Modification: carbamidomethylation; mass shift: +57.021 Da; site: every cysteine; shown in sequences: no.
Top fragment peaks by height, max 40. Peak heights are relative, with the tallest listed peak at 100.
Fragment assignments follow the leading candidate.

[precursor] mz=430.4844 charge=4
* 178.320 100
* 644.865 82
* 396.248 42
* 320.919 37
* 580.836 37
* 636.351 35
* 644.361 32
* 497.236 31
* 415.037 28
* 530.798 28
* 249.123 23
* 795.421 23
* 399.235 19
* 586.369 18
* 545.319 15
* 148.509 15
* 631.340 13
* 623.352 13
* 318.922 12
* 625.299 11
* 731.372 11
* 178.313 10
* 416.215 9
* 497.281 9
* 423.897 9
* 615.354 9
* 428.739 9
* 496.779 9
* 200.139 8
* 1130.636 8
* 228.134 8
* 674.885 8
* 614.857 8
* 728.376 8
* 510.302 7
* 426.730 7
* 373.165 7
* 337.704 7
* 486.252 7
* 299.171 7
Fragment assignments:
z5+ 586.369
z8++ +KDY 496.779
c3+ +M[Oxidation]HA 373.165
c4+ +L 486.252
c6+ +IE 728.376
c7++ +K 428.739
c10++ +DYD 625.299
c12++ +VI 731.372
c13++ +K 795.421
z8++ M+1 497.281
Putative peptide: M[Oxidation]HALIEKDYDVIKK (good)
Modified residues: oxidation on M1; Calculated monoisotopic mass: 1717.9073 Da; Mass error: +0.7 ppm; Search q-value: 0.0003; Order not shown by the fragments: M1-A3, I5-E6, D8-Y9, V11-I12

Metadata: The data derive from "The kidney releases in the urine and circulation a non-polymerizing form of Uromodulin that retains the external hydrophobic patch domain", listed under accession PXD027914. Recorded for this sample: organism: Homo sapiens; method: Orbitrap Fusion Lumos, trypsin digest, EThcD. Protein cleavage by trypsin. Peptides were fragmented with EThcD.